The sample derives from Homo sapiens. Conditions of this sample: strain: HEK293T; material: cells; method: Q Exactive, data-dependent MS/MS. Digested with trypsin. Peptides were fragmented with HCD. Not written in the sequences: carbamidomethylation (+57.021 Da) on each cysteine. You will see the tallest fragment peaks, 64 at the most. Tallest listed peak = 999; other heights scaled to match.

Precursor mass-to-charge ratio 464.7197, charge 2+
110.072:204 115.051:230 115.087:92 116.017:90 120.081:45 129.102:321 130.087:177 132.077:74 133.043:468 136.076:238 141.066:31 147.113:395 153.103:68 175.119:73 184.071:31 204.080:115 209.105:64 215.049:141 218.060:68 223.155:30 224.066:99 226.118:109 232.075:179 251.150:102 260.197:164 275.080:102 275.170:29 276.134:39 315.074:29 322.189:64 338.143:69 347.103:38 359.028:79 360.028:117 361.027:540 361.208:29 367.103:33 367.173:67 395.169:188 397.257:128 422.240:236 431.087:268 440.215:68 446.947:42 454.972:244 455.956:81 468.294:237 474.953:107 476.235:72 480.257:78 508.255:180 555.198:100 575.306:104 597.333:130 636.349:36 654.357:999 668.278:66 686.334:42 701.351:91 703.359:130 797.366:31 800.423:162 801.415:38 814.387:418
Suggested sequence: [+43.0058]-ACGEAHLK
Conf.: firm, 99%
Formula: C37H61N13O13S
Share of listed intensity explained: 48%
Protein match: Deoxyribose-phosphate aldolase (DERA, Q9Y315)
Location: 181-188
Precursor neutral mass: 927.425 Da
Ion assignments:
147.113: y1
260.197: y2
397.257: y3
468.294: y4
597.333: y5
654.357: y6
814.387: y7
115.051: b1
275.080: b2
129.102: y1-H2O
130.087: y1-NH3
636.349: y6-H2O
797.366: y7-NH3
322.189: int(AHL)
338.143: int(EAH)
347.103: int(CGE)
395.169: int(GEAH)
110.072: H immonium
133.043: C(cam) immonium